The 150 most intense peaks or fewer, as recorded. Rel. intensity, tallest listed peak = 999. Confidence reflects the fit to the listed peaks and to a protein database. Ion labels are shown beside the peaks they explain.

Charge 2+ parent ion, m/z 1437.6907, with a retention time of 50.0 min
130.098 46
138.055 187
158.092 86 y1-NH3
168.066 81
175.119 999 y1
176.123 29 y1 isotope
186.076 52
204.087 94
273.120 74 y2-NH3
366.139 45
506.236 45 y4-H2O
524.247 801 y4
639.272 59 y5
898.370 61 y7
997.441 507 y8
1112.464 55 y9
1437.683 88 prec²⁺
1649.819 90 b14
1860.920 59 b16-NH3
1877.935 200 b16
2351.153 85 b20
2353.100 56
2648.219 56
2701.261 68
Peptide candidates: {"IDSLLENDRQQTHVLDVMQDSFDR": "good, 90%"}
Modifications: none
Chemical formula: C120H192N36O44S
Calculated monoisotopic mass: 2873.3614 Da
Precursor mass error: +1.9 ppm
Intensity explained: 83%
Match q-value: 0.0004
Taxon: Equus caballus
Order not shown by the fragments: I1-V14, M18-Q19, S21-D23

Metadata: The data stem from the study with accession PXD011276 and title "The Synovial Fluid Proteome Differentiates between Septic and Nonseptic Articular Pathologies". The sample was prepared from Equus caballus. Experimental condition: material: synovial fluid; health: osteochondrosis; extract: ProteoMiner low-abundance protein enrichment, on-bead tryptic digest. The enzyme used for digestion was trypsin. Spectra from Q Exactive.